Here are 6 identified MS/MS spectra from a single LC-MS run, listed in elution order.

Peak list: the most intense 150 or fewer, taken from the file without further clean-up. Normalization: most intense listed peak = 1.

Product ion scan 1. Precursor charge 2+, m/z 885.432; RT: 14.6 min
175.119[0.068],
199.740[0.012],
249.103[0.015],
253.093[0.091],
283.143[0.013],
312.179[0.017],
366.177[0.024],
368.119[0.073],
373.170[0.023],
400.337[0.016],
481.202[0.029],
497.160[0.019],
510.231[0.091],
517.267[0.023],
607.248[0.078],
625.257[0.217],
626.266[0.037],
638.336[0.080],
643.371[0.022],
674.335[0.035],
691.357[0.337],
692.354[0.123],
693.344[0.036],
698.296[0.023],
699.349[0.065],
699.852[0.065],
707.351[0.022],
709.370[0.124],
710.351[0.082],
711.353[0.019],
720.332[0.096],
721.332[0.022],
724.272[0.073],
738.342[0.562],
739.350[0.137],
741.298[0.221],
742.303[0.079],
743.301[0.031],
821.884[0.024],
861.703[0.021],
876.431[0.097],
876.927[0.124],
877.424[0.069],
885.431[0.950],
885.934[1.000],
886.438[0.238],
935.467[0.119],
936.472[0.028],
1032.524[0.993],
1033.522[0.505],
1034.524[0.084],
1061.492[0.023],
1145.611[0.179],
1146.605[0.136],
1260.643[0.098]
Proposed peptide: KEDHDLPPEAPQTHR (99%)
Backbone bonds with an ion: 9 of 14; Organism: Homo sapiens; Order taken from the database: K1-D3, P8-E9, P11-T13
Ion assignments: 175.119 y_1; 253.093 int. DH; 312.179 y_2; 366.177 int. HDL; 368.119 int. DHD; 373.170 b_3; 481.202 int. DHDL; 497.160 int. EDHD; 510.231 b_4; 607.248 b_5-H2O; 625.257 b_5; 626.266 b_5 isotope; 638.336 y_5; 691.357 y_6-H2O; 692.354 y_6-H2O isotope; 699.349 y_12++; 699.852 y_12++ isotope; 709.370 y_6; 710.351 a_6; 711.353 a_6 isotope; 720.332 b_6-H2O; 721.332 b_6-H2O isotope; 738.342 b_6; 739.350 b_6 isotope; 876.431 parent-H2O++; 876.927 parent-NH3++; 877.424 parent-NH3++ isotope; 885.431 parent++; 885.934 parent++ isotope; 886.438 parent++ 2nd isotope; 935.467 y_8; 936.472 y_8 isotope; 1032.524 y_9; 1033.522 y_9 isotope; 1034.524 y_9 2nd isotope; 1061.492 b_9; 1145.611 y_10; 1146.605 y_10 isotope; 1260.643 y_11

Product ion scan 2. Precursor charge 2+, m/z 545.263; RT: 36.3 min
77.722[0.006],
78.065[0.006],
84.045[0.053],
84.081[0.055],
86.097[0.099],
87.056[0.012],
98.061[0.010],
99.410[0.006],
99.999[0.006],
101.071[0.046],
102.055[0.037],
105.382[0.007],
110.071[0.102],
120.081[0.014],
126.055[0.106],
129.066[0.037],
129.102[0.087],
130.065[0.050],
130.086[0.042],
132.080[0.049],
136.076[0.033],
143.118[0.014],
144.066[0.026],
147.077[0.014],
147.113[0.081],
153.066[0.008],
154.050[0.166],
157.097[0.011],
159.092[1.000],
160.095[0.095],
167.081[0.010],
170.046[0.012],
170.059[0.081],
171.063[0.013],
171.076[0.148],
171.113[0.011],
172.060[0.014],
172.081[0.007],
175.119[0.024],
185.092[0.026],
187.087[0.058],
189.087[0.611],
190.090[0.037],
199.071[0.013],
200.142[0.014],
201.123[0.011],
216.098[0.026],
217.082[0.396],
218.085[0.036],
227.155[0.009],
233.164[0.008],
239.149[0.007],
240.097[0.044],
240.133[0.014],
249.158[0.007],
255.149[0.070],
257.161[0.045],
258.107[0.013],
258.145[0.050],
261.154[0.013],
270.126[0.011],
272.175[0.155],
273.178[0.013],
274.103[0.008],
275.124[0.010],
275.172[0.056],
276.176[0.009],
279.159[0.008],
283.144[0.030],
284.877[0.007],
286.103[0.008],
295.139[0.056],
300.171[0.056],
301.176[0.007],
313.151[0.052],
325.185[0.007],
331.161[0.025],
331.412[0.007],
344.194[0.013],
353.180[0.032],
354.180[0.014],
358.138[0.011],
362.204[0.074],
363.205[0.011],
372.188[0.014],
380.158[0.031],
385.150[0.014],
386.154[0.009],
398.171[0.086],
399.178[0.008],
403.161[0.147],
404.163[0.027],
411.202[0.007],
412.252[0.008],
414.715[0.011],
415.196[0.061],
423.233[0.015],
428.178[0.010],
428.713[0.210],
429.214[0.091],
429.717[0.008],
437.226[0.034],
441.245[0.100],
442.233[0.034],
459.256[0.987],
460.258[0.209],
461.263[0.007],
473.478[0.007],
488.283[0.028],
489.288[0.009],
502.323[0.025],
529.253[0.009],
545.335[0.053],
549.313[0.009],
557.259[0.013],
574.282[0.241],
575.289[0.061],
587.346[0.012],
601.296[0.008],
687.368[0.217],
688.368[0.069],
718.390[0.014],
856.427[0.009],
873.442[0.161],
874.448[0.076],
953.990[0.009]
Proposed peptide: SEWLDPSQK (99%)
Backbone bonds with an ion: 7 of 8; Organism: Homo sapiens; Order taken from the database: S1-E2
Ion assignments: 84.045 immonium E-H2O; 84.081 immonium K-NH3; 86.097 immonium L/I; 101.071 immonium Q; 102.055 immonium E; 129.102 y_1-H2O; 130.086 y_1-NH3; 147.113 y_1; 157.097 int. PS-CO; 159.092 immonium W; 160.095 immonium W isotope; 167.081 int. PS-H2O; 185.092 int. PS; 189.087 a_2; 190.090 a_2 isotope; 199.071 b_2-H2O; 216.098 int. SQ; 217.082 b_2; 218.085 b_2 isotope; 257.161 y_2-H2O; 258.145 y_2-NH3; 272.175 int. WL-CO; 273.178 int. WL-CO isotope; 275.172 y_2; 276.176 y_2 isotope; 295.139 int. PSQ-H2O; 300.171 int. WL; 301.176 int. WL isotope; 313.151 int. PSQ; 344.194 y_3-H2O; 362.204 y_3; 363.205 y_3 isotope; 385.150 b_3-H2O; 403.161 b_3; 404.163 b_3 isotope; 411.202 int. EWL-H2O; 415.196 int. WLD; 428.178 int. DPSQ; 428.713 y_7-NH3++; 429.214 int. EWL; 437.226 y_7++; 441.245 y_4-H2O; 442.233 y_4-NH3; 459.256 y_4; 460.258 y_4 isotope; 461.263 y_4 2nd isotope; 557.259 y_5-NH3; 574.282 y_5; 575.289 y_5 isotope; 687.368 y_6; 688.368 y_6 isotope; 856.427 y_7-NH3; 873.442 y_7; 874.448 y_7 isotope

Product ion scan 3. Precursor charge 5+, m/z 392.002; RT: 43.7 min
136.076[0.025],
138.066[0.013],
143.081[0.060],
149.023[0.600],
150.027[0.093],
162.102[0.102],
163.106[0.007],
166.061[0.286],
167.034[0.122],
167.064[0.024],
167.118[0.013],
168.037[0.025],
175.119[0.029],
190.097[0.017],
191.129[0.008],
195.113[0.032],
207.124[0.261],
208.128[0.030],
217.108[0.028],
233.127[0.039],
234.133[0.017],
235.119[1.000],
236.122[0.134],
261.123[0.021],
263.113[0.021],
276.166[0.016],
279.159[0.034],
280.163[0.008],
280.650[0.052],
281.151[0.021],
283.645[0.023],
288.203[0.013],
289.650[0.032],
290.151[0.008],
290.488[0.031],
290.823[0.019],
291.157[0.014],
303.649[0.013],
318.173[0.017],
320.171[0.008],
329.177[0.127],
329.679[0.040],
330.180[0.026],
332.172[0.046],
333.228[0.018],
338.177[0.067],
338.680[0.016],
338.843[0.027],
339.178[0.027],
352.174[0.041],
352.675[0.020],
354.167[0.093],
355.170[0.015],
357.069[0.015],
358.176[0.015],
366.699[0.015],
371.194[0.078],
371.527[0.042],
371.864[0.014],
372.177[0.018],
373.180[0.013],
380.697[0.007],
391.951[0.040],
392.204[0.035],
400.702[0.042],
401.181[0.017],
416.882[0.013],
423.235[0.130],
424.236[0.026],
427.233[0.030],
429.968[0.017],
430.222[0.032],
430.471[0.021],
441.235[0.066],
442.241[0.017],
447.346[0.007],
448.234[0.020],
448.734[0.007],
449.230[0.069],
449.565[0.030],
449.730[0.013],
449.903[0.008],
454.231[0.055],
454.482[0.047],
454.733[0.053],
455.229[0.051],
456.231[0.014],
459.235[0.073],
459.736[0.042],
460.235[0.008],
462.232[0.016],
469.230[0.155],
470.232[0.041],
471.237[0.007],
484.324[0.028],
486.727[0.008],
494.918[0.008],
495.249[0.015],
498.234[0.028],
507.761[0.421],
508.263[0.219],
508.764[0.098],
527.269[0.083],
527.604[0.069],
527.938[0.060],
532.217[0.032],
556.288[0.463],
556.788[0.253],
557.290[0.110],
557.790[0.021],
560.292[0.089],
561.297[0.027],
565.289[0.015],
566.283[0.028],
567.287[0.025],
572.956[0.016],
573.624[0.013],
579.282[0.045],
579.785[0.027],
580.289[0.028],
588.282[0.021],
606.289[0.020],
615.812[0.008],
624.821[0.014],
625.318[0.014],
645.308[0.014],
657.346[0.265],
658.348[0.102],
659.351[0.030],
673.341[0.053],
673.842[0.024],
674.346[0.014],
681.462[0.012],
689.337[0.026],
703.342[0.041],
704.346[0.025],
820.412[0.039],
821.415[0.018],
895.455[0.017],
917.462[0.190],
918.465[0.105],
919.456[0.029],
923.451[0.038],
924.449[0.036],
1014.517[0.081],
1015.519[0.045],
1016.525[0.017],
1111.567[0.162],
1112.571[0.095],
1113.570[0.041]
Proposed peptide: [Carbamyl]-VPHPHPHPPPYPHFTR (99%)
Backbone bonds with an ion: 15 of 15; Organism: Homo sapiens; Order taken from the database: none
Ion assignments: 136.076 immonium Y; 143.081 b_1; 175.119 y_1; 276.166 y_2; 280.650 y_4++; 281.151 y_4++ isotope; 320.171 y_5-H2O++; 329.177 y_5++; 329.679 y_5++ isotope; 330.180 y_5++ 2nd isotope; 332.172 int. PHP; 338.843 y_8+++; 339.178 y_8+++ isotope; 358.176 int. PPY; 371.194 y_9+++; 371.527 y_9+++ isotope; 371.864 y_9+++ 2nd isotope; 372.177 int. HPH; 416.882 y_10+++; 423.235 y_3; 424.236 y_3 isotope; 449.230 y_11+++; 449.565 y_11+++ isotope; 449.903 y_11+++ 2nd isotope; 455.229 int. PPPY; 456.231 int. PPPY isotope; 459.235 y_7++; 459.736 y_7++ isotope; 460.235 y_7++ 2nd isotope; 469.230 int. PHPH; 470.232 int. PHPH isotope; 471.237 int. PHPH 2nd isotope; 494.918 y_12+++; 507.761 y_8++; 508.263 y_8++ isotope; 508.764 y_8++ 2nd isotope; 527.269 y_13+++; 527.604 y_13+++ isotope; 527.938 y_13+++ 2nd isotope; 556.288 y_9++; 556.788 y_9++ isotope; 557.290 y_9++ 2nd isotope; 557.790 y_9++ 3rd isotope; 560.292 y_4; 561.297 y_4 isotope; 566.283 int. PHPHP; 572.956 y_14+++; 615.812 y_10-H2O++; 624.821 y_10++; 625.318 y_10++ isotope; 657.346 y_5; 658.348 y_5 isotope; 659.351 y_5 2nd isotope; 673.341 y_11++; 673.842 y_11++ isotope; 674.346 y_11++ 2nd isotope; 689.337 int. PHPPPY; 703.342 int. PHPHPH; 704.346 int. PHPHPH isotope; 820.412 y_6; 821.415 y_6 isotope; 917.462 y_7; 918.465 y_7 isotope; 1014.517 y_8; 1015.519 y_8 isotope; 1016.525 y_8 2nd isotope; 1111.567 y_9; 1112.571 y_9 isotope; 1113.570 y_9 2nd isotope

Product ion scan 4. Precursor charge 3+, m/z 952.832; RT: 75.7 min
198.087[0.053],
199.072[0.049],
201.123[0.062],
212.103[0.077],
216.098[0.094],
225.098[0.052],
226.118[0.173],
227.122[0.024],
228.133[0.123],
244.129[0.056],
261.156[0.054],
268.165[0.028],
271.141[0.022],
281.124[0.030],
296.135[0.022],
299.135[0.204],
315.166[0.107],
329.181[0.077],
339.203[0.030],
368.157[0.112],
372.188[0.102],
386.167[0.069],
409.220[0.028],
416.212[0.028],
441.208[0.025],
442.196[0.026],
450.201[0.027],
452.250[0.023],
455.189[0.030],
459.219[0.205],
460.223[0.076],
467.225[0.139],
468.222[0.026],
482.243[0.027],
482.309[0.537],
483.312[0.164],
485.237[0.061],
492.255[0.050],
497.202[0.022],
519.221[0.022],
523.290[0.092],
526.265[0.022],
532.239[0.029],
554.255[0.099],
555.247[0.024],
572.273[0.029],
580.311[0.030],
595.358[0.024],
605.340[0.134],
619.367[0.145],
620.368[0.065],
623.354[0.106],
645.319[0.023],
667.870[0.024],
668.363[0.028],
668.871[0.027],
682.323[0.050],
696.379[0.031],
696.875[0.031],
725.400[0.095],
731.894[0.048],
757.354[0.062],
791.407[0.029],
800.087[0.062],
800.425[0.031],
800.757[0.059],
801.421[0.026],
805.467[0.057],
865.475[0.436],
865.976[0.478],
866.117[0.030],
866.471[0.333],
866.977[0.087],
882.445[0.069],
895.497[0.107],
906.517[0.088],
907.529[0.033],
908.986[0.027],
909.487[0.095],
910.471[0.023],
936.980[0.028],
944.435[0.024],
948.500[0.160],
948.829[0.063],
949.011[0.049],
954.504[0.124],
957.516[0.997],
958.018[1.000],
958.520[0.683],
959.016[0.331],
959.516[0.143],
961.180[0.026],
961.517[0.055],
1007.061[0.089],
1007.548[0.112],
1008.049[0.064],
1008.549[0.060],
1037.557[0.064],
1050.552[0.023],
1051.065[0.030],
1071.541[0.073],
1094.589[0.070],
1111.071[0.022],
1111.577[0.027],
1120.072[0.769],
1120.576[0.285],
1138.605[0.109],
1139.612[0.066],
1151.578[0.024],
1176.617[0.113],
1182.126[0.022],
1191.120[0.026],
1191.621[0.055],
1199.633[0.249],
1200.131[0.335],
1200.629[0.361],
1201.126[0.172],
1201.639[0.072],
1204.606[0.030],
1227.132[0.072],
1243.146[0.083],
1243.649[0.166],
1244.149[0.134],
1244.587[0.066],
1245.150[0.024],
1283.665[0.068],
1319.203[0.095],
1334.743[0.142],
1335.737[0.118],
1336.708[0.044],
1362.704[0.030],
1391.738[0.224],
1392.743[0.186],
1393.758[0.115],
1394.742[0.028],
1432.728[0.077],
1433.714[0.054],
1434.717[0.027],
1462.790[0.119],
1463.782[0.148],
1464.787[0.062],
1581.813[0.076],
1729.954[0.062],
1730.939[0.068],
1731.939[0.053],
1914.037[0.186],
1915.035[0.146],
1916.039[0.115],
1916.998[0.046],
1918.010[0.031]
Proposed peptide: [Carbamyl]-TVQSPNSSVPSPGLAGPVTMTSVHPPIR (99%)
Backbone bonds with an ion: 17 of 27; Organism: Homo sapiens; Order taken from the database: T1-V2, P5-S7, P12-L14, P17-V18, S22-V23, P25-R28
Ion assignments: 198.087 int. QS-H2O; 201.123 int. VT; 212.103 int. PN; 216.098 int. QS; 226.118 b_2-H2O; 227.122 b_2-H2O isotope; 228.133 int. VQ; 244.129 b_2; 268.165 int. PGL; 281.124 int. SPN-H2O; 299.135 int. SPN; 315.166 int. VQS; 339.203 int. PGLA; 372.188 b_3; 386.167 int. SPNS; 441.208 b_4-H2O; 442.196 b_4-NH3; 452.250 int. PSPGL; 459.219 b_4; 460.223 b_4 isotope; 482.309 y_4; 483.312 y_4 isotope; 485.237 int. PNSSV; 523.290 int. PSPGLA; 619.367 y_5; 620.368 y_5 isotope; 667.870 y_12++; 696.379 y_13++; 696.875 y_13++ isotope; 731.894 y_14++; 757.354 b_7; 805.467 y_7; 865.475 y_17++; 865.976 y_17++ isotope; 866.471 y_17++ 2nd isotope; 866.977 y_17++ 3rd isotope; 906.517 y_8; 908.986 y_18++; 948.500 y_19-H2O++; 957.516 y_19++; 958.018 y_19++ isotope; 958.520 y_19++ 2nd isotope; 959.016 y_19++ 3rd isotope; 1007.061 y_20++; 1037.557 y_9; 1050.552 y_21++; 1138.605 y_10; 1139.612 y_10 isotope; 1191.120 y_24-NH3++; 1191.621 y_24-NH3++ isotope; 1199.633 y_24++; 1200.131 y_24++ isotope; 1200.629 y_24++ 2nd isotope; 1201.126 y_24++ 3rd isotope; 1243.146 y_25++; 1243.649 y_25++ isotope; 1244.149 y_25++ 2nd isotope; 1334.743 y_12; 1335.737 y_12 isotope; 1391.738 y_13; 1392.743 y_13 isotope; 1393.758 y_13 2nd isotope; 1462.790 y_14; 1463.782 y_14 isotope; 1464.787 y_14 2nd isotope; 1729.954 y_17; 1914.037 y_19; 1915.035 y_19 isotope; 1916.039 y_19 2nd isotope

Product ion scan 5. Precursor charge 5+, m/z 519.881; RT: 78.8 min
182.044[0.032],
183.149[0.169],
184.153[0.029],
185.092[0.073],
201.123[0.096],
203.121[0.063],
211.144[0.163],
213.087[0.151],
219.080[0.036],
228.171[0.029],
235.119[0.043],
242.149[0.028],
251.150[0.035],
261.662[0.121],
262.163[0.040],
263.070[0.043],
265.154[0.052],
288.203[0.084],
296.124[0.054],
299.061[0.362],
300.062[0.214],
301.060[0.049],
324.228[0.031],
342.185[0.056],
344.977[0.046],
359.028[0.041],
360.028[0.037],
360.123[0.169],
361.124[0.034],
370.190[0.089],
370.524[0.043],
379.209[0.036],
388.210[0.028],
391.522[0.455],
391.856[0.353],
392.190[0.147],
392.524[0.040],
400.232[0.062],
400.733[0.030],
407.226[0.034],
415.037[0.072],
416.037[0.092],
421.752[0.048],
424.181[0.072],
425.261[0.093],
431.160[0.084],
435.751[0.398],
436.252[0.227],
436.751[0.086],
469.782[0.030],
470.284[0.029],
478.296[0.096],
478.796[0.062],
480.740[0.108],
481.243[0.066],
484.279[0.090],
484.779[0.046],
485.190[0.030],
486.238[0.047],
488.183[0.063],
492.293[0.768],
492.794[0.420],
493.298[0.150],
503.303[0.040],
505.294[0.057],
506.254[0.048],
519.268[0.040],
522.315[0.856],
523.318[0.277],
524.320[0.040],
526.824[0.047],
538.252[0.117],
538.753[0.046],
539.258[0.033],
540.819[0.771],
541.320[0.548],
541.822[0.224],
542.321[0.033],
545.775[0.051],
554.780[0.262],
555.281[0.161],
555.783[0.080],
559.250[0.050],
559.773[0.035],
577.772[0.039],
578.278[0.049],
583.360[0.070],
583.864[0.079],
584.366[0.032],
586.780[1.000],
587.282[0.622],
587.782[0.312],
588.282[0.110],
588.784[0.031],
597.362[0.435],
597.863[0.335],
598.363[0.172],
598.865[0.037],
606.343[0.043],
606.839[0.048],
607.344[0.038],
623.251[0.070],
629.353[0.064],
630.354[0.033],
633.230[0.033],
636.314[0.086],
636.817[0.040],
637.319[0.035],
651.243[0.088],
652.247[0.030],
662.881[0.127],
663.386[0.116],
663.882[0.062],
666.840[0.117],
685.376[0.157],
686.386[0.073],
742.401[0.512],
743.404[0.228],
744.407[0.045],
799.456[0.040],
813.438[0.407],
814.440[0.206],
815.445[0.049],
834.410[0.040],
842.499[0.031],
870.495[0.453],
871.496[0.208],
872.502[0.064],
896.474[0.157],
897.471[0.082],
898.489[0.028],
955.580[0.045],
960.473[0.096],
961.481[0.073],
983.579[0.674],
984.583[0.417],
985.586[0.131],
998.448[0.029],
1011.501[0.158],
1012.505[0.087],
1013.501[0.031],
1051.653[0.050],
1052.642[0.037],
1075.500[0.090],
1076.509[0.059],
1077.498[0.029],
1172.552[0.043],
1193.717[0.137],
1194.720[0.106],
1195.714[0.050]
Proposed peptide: LHHLQLGALPLMVPDM[Oxidation]AGYPHIR (99%)
Backbone bonds with an ion: 18 of 22; Organism: Homo sapiens; Order taken from the database: L1-H2, L4-Q5, L6-G7, I22-R23
Ion assignments: 183.149 int. LP-CO; 184.153 int. LP-CO isotope; 185.092 int. PD-CO; 211.144 int. LP; 213.087 int. PD; 219.080 int. M[Oxidation]A; 235.119 int. PH; 242.149 int. LQ; 251.150 b_2; 261.662 y_4++; 262.163 y_4++ isotope; 263.070 int. DM[Oxidation]; 288.203 y_2; 324.228 int. LPL; 342.185 int. PLM; 360.123 int. PDM[Oxidation]; 361.124 int. PDM[Oxidation] isotope; 379.209 int. HLQ; 388.210 b_3; 391.522 y_10+++; 391.856 y_10+++ isotope; 392.190 y_10+++ 2nd isotope; 392.524 y_10+++ 3rd isotope; 400.232 b_7++; 400.733 b_7++ isotope; 407.226 y_7++; 425.261 y_3; 431.160 int. PDM[Oxidation]A; 435.751 b_8++; 436.252 b_8++ isotope; 436.751 b_8++ 2nd isotope; 480.740 y_8++; 481.243 y_8++ isotope; 488.183 int. PDM[Oxidation]AG; 492.293 b_9++; 492.794 b_9++ isotope; 493.298 b_9++ 2nd isotope; 506.254 y_9-CH4SO++; 522.315 y_4; 523.318 y_4 isotope; 524.320 y_4 2nd isotope; 538.252 y_9++; 538.753 y_9++ isotope; 539.258 y_9++ 2nd isotope; 540.819 b_10++; 541.320 b_10++ isotope; 541.822 b_10++ 2nd isotope; 542.321 b_10++ 3rd isotope; 554.780 y_10-CH4SO++; 555.281 y_10-CH4SO++ isotope; 555.783 y_10-CH4SO++ 2nd isotope; 577.772 y_10-H2O++; 578.278 y_10-H2O++ isotope; 586.780 y_10++; 587.282 y_10++ isotope; 587.782 y_10++ 2nd isotope; 588.282 y_10++ 3rd isotope; 597.362 b_11++; 597.863 b_11++ isotope; 598.363 b_11++ 2nd isotope; 598.865 b_11++ 3rd isotope; 629.353 b_5; 630.354 b_5 isotope; 636.314 y_11++; 636.817 y_11++ isotope; 637.319 y_11++ 2nd isotope; 651.243 int. PDM[Oxidation]AGY; 652.247 int. PDM[Oxidation]AGY isotope; 662.881 b_12++; 663.386 b_12++ isotope; 663.882 b_12++ 2nd isotope; 685.376 y_5; 686.386 y_5 isotope; 742.401 y_6; 743.404 y_6 isotope; 744.407 y_6 2nd isotope; 799.456 b_7; 813.438 y_7; 814.440 y_7 isotope; 815.445 y_7 2nd isotope; 842.499 a_8; 870.495 b_8; 871.496 b_8 isotope; 872.502 b_8 2nd isotope; 896.474 y_8-CH4SO; 897.471 y_8-CH4SO isotope; 955.580 a_9; 960.473 y_8; 961.481 y_8 isotope; 983.579 b_9; 984.583 b_9 isotope; 985.586 b_9 2nd isotope; 1011.501 y_9-CH4SO; 1012.505 y_9-CH4SO isotope; 1013.501 y_9-CH4SO 2nd isotope; 1075.500 y_9; 1076.509 y_9 isotope; 1172.552 y_10; 1193.717 b_11; 1194.720 b_11 isotope; 1195.714 b_11 2nd isotope

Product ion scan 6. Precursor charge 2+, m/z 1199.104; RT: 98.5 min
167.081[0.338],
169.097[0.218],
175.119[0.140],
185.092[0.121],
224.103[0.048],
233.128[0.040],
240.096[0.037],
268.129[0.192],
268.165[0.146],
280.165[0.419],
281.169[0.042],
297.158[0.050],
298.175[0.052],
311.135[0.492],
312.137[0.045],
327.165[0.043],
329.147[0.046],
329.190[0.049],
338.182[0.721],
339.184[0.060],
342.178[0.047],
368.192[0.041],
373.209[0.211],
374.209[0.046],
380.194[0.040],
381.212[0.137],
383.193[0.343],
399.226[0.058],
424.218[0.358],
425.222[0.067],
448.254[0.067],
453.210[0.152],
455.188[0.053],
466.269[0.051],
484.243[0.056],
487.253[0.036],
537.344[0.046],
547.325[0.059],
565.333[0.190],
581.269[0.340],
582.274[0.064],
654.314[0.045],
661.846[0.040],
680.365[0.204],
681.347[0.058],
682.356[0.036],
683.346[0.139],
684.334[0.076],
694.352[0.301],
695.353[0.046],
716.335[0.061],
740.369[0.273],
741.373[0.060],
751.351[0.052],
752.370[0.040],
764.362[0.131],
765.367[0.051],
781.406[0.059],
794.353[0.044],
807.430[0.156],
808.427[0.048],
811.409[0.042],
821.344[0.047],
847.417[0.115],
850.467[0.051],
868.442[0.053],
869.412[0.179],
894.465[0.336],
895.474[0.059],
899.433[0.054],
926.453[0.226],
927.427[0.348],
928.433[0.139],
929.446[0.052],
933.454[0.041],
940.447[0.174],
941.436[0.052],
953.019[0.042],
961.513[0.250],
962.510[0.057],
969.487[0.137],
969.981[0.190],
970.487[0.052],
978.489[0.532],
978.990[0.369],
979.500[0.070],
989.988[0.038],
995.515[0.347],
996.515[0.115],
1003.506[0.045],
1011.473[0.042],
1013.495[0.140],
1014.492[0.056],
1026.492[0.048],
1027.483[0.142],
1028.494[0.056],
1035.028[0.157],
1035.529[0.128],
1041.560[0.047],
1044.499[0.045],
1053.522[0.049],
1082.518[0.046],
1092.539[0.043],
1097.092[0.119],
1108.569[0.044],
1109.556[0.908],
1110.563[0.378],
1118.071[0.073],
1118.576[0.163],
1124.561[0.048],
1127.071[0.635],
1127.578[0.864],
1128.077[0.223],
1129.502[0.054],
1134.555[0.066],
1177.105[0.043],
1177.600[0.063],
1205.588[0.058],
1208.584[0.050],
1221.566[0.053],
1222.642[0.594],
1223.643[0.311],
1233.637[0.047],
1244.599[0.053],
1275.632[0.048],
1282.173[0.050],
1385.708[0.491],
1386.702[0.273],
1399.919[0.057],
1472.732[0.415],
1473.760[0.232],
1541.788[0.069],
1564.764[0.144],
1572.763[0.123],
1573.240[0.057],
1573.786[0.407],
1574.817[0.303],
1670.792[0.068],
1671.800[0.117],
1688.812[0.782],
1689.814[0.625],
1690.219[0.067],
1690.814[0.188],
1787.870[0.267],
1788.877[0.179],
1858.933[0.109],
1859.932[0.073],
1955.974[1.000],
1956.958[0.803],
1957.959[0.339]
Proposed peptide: [Carbamyl]-TPSLPAVDTSYINTSLIQDYR (99%)
Backbone bonds with an ion: 19 of 20; Organism: Homo sapiens; Order taken from the database: P2-S3
Ion assignments: 167.081 int. PS-H2O; 169.097 int. PA; 175.119 y_1; 185.092 int. PS; 224.103 b_2-H2O; 268.165 int. PAV; 280.165 int. PSL-H2O; 281.169 int. PSL-H2O isotope; 298.175 int. PSL; 311.135 b_3-H2O; 312.137 b_3-H2O isotope; 329.147 b_3; 338.182 y_2; 339.184 y_2 isotope; 383.193 int. PAVD; 424.218 b_4-H2O; 425.222 b_4-H2O isotope; 453.210 y_3; 466.269 int. PSLPA; 484.243 int. PAVDT; 565.333 int. PSLPAV; 581.269 y_4; 582.274 y_4 isotope; 694.352 y_5; 695.353 y_5 isotope; 807.430 y_6; 808.427 y_6 isotope; 894.465 y_7; 895.474 y_7 isotope; 969.487 y_17-H2O++; 969.981 y_17-NH3++; 970.487 y_17-NH3++ isotope; 978.489 y_17++; 978.990 y_17++ isotope; 979.500 y_17++ 2nd isotope; 995.515 y_8; 996.515 y_8 isotope; 1035.028 y_18++; 1035.529 y_18++ isotope; 1092.539 y_9-NH3; 1109.556 y_9; 1110.563 y_9 isotope; 1118.071 y_20-H2O++; 1118.576 y_20-H2O++ isotope; 1127.071 y_20++; 1127.578 y_20++ isotope; 1128.077 y_20++ 2nd isotope; 1222.642 y_10; 1223.643 y_10 isotope; 1385.708 y_11; 1386.702 y_11 isotope; 1472.732 y_12; 1572.763 b_15-H2O; 1573.786 y_13; 1670.792 y_14-H2O; 1671.800 y_14-NH3; 1688.812 y_14; 1689.814 y_14 isotope; 1690.814 y_14 2nd isotope; 1787.870 y_15; 1788.877 y_15 isotope; 1858.933 y_16; 1859.932 y_16 isotope; 1955.974 y_17

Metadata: Biological source: Homo sapiens. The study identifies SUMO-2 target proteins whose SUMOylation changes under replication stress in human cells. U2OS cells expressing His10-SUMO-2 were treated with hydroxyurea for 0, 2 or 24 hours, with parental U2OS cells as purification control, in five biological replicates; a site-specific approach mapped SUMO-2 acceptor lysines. The protease used was trypsin. Which fragmentation method? HCD.